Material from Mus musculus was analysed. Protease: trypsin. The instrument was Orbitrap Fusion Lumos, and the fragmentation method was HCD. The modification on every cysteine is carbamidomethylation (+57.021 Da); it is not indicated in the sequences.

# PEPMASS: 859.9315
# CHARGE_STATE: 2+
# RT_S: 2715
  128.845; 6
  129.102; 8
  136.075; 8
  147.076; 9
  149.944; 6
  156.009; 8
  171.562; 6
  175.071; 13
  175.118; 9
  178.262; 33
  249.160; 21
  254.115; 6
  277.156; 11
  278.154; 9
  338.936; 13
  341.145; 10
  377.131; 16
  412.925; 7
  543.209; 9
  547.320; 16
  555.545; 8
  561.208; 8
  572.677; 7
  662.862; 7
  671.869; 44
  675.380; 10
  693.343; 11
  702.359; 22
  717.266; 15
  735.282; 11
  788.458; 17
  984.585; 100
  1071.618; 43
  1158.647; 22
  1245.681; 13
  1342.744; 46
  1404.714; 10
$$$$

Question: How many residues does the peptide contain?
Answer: Its length is 17 residues.

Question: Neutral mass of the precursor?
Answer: Computed: 1717.848 Da. Method: (m/z − 1.00728) × 2.

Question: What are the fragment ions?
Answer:
- 175.118: y1
- 547.320: y5
- 675.380: y6
- 788.458: y7
- 984.585: y9
- 1071.618: y10
- 1158.647: y11
- 1245.681: y12
- 1342.744: y13
- 671.869: y13^2
- 175.071: b2
- 377.131: b4
- 561.208: b6
- 735.282: b8
- 662.862: y13-H2O^2
- 543.209: b6-H2O
- 717.266: b8-H2O
- 147.076: a2

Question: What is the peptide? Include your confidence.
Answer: SSSDPSSSPVLQTSLAR (confident)